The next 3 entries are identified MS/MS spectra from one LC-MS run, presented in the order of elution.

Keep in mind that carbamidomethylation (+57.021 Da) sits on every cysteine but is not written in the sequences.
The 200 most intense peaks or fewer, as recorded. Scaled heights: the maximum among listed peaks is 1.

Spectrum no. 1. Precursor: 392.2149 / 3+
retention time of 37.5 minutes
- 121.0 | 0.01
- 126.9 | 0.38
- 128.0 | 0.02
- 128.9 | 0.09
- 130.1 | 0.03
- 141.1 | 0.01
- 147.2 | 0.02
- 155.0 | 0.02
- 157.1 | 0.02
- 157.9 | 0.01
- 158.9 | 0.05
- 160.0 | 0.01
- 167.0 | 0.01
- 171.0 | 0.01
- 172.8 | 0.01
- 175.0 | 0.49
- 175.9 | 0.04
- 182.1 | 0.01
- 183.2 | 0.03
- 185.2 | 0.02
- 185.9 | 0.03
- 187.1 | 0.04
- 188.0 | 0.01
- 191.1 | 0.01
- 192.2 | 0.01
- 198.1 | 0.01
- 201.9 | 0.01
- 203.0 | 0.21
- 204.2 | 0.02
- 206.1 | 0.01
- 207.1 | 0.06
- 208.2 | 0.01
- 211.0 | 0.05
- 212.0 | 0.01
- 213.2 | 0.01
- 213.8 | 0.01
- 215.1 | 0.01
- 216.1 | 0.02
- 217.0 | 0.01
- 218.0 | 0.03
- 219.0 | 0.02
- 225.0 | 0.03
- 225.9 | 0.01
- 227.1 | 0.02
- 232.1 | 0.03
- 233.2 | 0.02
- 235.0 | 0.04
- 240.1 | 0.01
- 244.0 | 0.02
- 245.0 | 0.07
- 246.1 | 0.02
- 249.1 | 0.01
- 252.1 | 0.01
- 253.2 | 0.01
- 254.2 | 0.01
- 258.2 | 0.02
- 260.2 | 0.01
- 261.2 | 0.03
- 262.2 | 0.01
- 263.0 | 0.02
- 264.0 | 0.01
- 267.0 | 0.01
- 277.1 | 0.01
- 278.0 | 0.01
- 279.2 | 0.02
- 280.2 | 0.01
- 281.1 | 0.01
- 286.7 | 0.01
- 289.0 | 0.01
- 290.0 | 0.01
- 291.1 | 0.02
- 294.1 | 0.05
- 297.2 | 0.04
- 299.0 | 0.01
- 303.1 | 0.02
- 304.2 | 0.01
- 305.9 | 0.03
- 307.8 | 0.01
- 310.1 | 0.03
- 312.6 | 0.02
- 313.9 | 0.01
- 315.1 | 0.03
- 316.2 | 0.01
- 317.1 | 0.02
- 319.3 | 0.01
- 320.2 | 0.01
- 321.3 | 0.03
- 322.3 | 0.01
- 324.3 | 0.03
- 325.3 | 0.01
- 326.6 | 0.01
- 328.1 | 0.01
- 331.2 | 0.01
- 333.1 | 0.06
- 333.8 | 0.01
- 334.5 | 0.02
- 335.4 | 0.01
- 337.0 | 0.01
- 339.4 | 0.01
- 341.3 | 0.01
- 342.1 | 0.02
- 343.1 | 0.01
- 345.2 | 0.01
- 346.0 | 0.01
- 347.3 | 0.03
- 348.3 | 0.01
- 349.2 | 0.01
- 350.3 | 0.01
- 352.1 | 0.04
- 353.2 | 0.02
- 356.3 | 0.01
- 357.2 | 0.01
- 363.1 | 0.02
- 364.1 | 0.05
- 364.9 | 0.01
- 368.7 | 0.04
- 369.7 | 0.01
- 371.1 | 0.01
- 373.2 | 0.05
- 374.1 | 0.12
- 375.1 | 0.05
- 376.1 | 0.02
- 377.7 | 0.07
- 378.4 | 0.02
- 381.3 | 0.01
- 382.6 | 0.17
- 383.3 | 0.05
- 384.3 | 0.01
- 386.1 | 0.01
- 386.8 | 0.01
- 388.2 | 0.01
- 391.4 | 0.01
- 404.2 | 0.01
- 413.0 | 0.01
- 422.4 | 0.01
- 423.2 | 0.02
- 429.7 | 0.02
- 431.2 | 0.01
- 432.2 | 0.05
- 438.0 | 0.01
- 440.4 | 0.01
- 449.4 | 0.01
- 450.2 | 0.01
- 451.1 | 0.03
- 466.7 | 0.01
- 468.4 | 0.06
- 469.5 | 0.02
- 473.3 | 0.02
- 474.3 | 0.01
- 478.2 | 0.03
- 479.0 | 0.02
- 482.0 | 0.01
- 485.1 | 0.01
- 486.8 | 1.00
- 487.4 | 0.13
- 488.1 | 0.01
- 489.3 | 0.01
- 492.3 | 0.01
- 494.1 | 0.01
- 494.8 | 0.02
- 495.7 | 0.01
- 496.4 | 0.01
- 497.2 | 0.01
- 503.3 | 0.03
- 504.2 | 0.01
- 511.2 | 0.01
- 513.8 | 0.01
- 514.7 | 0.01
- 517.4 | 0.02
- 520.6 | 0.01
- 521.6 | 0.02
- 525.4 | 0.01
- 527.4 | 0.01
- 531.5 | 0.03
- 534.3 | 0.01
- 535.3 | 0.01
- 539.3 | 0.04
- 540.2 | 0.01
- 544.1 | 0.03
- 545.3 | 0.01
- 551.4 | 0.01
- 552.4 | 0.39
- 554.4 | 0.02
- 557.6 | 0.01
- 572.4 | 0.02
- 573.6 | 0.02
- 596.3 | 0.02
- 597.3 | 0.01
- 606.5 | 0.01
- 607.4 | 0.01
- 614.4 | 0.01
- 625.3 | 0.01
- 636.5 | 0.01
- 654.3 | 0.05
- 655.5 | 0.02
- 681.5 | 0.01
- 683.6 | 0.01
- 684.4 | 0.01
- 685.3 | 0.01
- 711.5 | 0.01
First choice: AMNNLKDGLAK 99%
Molecular formula: C49H87N15O16S
From protein: 23S rRNA 5-hydroxycytidine C2501 synthase (rlhA, P76104)
Protein positions: 453-463
Protein's organism: Escherichia coli
Neutral mass: 1173.623 Da
Assignments: 503.3 y_5, 486.8 y_9++, 552.4 y_10++, 203.0 b_2, 317.1 b_3, 128.9 y_1-H2O, 175.0 a_2, 504.2 y_5 iso1

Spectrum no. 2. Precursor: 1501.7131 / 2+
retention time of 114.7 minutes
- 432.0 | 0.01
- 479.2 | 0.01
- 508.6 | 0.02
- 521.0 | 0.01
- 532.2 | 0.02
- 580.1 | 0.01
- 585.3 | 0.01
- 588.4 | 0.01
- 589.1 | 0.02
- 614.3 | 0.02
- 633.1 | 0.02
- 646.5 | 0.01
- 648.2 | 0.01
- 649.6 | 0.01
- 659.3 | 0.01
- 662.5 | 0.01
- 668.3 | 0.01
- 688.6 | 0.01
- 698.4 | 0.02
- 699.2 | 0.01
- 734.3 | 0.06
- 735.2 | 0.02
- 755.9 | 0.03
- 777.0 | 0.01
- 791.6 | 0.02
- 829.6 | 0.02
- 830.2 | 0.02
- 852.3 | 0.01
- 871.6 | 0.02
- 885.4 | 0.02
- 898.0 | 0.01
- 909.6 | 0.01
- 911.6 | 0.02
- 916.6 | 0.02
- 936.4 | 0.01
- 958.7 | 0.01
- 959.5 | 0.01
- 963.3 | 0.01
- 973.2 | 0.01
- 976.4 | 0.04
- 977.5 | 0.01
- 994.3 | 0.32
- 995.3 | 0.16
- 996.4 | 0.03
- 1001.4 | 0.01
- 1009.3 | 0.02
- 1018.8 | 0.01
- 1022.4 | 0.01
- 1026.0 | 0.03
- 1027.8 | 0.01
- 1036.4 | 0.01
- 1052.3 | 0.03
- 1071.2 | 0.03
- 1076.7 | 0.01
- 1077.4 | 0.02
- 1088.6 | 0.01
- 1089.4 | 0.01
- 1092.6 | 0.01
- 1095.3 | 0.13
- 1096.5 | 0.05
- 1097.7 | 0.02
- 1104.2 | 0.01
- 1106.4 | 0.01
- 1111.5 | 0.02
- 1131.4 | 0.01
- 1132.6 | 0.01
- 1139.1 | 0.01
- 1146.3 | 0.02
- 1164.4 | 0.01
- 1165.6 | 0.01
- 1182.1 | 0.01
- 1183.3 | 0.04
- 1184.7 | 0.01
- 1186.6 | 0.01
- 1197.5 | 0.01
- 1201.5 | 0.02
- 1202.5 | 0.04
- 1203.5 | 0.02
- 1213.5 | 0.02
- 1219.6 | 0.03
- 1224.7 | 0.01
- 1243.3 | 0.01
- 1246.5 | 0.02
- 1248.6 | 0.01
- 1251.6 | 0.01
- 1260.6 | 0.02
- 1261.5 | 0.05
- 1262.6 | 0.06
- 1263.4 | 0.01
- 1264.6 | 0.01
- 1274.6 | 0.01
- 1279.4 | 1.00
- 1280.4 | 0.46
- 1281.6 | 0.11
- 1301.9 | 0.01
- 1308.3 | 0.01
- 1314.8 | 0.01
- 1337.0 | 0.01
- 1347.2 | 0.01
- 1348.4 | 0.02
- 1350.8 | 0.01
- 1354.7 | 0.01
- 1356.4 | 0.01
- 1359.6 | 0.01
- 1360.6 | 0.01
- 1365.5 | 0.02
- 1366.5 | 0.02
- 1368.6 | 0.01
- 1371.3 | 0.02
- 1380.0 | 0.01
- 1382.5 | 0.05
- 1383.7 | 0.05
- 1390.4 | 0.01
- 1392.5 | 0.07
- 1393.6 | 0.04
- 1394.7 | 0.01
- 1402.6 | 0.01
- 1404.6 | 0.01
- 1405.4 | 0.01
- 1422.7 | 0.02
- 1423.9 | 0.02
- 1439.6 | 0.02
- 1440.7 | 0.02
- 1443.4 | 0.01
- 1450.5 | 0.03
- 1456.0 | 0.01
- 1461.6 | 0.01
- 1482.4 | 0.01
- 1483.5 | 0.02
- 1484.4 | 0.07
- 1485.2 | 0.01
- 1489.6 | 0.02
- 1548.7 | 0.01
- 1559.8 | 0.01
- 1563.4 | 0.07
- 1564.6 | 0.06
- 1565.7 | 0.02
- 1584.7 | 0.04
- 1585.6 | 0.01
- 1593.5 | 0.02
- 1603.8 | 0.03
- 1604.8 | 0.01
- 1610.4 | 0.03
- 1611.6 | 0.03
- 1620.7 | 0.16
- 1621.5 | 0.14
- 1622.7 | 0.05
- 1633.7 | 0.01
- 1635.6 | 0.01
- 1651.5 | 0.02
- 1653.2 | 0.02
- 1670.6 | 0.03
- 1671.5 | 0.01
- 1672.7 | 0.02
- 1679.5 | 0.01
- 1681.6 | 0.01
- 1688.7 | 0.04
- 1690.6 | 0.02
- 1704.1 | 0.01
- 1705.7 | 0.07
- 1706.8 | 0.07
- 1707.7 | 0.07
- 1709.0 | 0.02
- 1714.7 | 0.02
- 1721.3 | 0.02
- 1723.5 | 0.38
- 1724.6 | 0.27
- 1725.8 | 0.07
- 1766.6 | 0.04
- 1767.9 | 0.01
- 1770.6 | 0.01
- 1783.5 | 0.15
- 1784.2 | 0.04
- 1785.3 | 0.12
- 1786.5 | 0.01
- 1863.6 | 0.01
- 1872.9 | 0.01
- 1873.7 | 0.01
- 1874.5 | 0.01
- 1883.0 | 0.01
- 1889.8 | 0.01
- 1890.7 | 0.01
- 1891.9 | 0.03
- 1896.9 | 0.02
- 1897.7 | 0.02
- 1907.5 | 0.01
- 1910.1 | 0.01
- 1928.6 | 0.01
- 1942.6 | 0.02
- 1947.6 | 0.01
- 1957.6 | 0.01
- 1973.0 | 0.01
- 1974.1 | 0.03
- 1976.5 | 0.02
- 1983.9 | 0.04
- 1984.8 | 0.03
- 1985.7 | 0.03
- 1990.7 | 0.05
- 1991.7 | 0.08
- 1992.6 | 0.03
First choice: MLIANATGCSSIYGGNLPSTPYTTDANGR 90%
Molecular formula: C126H200N36O45S2
From protein: Probable pyruvate-flavodoxin oxidoreductase (ydbK, P52647)
Protein positions: 839-867
Protein's organism: Escherichia coli
Neutral mass: 3001.412 Da
Assignments: 532.2 y_5, 633.1 y_6, 734.3 y_7, 994.3 y_9, 1095.3 y_10, 1279.4 y_12, 1392.5 y_13, 1620.7 y_16, 1783.5 y_17, 1983.9 y_19, 614.3 b_6, 1219.6 b_12, 1382.5 b_13, 1723.5 b_17, 976.4 y_9-H2O, 1261.5 y_12-H2O, 1489.6 y_14-NH3, 1766.6 y_17-NH3, 1202.5 b_12-NH3, 1365.5 b_13-NH3, 1705.7 b_17-H2O, 1990.7 b_20-H2O, 1991.7 b_20-NH3, 735.2 y_7 iso1, 977.5 y_9-H2O iso1, 995.3 y_9 iso1, 1096.5 y_10 iso1, 1203.5 b_12-NH3 iso1, 1280.4 y_12 iso1, 1393.6 y_13 iso1, 1621.5 y_16 iso1, 1724.6 b_17 iso1, 1984.8 y_19 iso1, 1992.6 b_20-NH3 iso1

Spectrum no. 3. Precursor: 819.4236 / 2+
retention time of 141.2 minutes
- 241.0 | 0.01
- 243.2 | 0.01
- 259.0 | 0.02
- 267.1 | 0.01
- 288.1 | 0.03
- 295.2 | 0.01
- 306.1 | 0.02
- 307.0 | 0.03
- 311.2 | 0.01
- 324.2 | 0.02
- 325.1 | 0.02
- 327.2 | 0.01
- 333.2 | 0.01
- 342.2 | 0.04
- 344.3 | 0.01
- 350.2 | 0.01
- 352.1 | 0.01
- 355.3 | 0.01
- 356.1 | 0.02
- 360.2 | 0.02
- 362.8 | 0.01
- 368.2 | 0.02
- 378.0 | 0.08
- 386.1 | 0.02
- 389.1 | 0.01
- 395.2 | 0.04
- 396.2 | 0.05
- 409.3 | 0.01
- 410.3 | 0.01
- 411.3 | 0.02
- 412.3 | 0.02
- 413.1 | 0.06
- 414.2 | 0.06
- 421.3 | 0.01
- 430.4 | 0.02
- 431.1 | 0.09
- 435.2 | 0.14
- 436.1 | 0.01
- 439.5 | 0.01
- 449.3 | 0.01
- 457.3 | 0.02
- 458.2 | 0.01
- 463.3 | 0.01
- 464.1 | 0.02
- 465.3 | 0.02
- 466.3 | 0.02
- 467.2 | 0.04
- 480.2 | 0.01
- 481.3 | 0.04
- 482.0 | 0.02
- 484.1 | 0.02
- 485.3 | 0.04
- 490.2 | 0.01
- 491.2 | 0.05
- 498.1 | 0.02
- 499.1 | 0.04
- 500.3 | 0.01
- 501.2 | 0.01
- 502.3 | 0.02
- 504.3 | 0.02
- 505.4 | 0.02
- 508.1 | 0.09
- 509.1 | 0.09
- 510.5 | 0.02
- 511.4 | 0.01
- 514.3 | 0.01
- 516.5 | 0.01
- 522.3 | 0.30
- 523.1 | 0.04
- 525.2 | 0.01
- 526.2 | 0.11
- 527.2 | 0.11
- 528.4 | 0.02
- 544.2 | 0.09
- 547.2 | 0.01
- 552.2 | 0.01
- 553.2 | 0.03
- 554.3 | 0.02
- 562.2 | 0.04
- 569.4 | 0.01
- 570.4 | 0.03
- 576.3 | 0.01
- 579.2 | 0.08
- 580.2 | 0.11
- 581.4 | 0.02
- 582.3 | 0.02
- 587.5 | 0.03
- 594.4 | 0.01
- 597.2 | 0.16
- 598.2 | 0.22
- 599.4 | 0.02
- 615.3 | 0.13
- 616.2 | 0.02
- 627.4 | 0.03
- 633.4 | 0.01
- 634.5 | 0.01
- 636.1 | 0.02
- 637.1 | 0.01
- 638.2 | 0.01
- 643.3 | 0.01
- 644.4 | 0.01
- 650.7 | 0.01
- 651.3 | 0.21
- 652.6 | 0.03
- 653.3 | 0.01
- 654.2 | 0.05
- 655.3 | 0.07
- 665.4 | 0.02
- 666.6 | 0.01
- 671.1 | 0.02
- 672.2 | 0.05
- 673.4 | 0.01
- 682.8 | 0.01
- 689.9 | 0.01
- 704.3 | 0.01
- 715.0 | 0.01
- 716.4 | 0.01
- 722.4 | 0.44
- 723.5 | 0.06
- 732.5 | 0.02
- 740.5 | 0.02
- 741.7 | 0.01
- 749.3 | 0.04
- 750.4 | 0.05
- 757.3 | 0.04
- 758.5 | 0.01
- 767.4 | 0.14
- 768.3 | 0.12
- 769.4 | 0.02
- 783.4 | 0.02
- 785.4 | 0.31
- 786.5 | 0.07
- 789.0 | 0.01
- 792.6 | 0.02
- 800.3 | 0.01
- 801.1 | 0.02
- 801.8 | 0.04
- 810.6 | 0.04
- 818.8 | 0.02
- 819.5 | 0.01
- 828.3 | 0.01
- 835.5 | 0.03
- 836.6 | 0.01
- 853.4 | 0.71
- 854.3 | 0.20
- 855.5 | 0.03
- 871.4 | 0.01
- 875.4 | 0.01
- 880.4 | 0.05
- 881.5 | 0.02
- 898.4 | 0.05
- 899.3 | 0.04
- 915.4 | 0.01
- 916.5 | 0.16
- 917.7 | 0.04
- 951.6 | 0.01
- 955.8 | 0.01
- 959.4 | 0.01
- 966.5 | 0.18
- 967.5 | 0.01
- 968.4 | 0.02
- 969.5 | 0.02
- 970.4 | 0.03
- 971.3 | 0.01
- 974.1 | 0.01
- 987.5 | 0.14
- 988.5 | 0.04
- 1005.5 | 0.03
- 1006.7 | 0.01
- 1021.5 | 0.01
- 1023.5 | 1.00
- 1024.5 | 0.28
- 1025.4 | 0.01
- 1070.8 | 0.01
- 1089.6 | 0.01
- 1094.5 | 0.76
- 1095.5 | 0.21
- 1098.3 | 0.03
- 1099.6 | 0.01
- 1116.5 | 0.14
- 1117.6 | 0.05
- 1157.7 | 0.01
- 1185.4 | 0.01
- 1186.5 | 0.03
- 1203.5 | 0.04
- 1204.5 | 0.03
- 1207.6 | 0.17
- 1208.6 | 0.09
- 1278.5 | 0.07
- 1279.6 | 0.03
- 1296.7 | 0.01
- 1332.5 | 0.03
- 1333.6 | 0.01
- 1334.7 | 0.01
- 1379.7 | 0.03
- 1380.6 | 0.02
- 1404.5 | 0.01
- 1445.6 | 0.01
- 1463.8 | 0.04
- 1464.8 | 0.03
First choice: NGSTAIAGIMAESFLR 99%
Molecular formula: C70H116N20O23S
From protein: Phospho-2-dehydro-3-deoxyheptonate aldolase, Trp-sensitive (aroH, Q8X5W4)
Protein positions: 290-305
Protein's organism: Escherichia coli
Neutral mass: 1636.833 Da
Assignments: 288.1 y_2, 435.2 y_3, 522.3 y_4, 651.3 y_5, 722.4 y_6, 853.4 y_7, 966.5 y_8, 1023.5 y_9, 1094.5 y_10, 1207.6 y_11, 1379.7 y_13, 431.1 b_5, 544.2 b_6, 615.3 b_7, 672.2 b_8, 785.4 b_9, 916.5 b_10, 987.5 b_11, 1116.5 b_12, 1203.5 b_13, 1463.8 b_15, 504.3 y_4-H2O, 1005.5 y_9-H2O, 342.2 b_4-H2O, 413.1 b_5-H2O, 414.2 b_5-NH3, 526.2 b_6-H2O, 527.2 b_6-NH3, 597.2 b_7-H2O, 598.2 b_7-NH3, 654.2 b_8-H2O, 655.3 b_8-NH3, 767.4 b_9-H2O, 898.4 b_10-H2O, 969.5 b_11-H2O, 970.4 b_11-NH3, 1186.5 b_13-NH3, 1332.5 b_14-H2O, 757.3 a_9, 436.1 y_3 iso1, 616.2 b_7 iso1, 673.4 b_8 iso1, 723.5 y_6 iso1, 786.5 b_9 iso1, 854.3 y_7 iso1, 917.7 b_10 iso1, 967.5 y_8 iso1, 971.3 b_11-NH3 iso1, 988.5 b_11 iso1, 1006.7 y_9-H2O iso1, 1024.5 y_9 iso1, 1095.5 y_10 iso1, 1117.6 b_12 iso1, 1204.5 b_13 iso1, 1208.6 y_11 iso1, 1380.6 y_13 iso1, 1464.8 b_15 iso1

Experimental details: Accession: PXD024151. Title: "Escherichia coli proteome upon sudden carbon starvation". The sample originates from Escherichia coli. Experimental condition: material: cells. Protein digestion was performed with trypsin. Instrument and fragmentation method: LTQ Orbitrap Elite, CID. Fragment masses are of low resolution, good to about 0.5 m/z.